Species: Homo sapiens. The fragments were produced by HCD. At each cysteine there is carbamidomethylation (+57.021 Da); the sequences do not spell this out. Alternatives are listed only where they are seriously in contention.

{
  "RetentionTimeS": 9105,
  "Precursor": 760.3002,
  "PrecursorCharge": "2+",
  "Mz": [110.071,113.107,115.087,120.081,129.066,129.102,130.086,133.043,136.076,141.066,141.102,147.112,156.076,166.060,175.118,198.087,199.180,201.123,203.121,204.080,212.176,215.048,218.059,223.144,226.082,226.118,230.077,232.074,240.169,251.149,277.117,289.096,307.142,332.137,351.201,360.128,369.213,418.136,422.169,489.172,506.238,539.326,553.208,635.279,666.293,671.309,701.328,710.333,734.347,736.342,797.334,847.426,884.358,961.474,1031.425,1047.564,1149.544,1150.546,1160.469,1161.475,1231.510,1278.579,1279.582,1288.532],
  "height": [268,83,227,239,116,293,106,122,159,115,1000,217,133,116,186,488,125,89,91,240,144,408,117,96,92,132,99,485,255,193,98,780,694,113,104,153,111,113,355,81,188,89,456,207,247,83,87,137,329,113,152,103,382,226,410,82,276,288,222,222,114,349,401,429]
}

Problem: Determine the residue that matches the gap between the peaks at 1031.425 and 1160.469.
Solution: The spacing comes out at 129.044. That corresponds to glutamate (E), residue mass 129.043.

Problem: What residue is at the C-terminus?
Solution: Lysine (K)

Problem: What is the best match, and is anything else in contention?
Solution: ACGAEFSMIMDCK (90%)

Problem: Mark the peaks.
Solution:
147.112  y1
307.142  y2
422.169  y3
553.208  y4
666.293  y5
797.334  y6
884.358  y7
1031.425  y8
1160.469  y9
1231.510  y10
1288.532  y11
232.074  b2
289.096  b3
489.172  b5
129.102  y1-H2O
130.086  y1-NH3
204.080  a2
418.136  int CGAE
120.081  F immonium
133.043  C(cam) immonium
1161.475  y9 isotope

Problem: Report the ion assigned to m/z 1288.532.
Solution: m/z 1288.532, ion y11, the last 11 residues (GAEFSMIMDCK), charge 1+.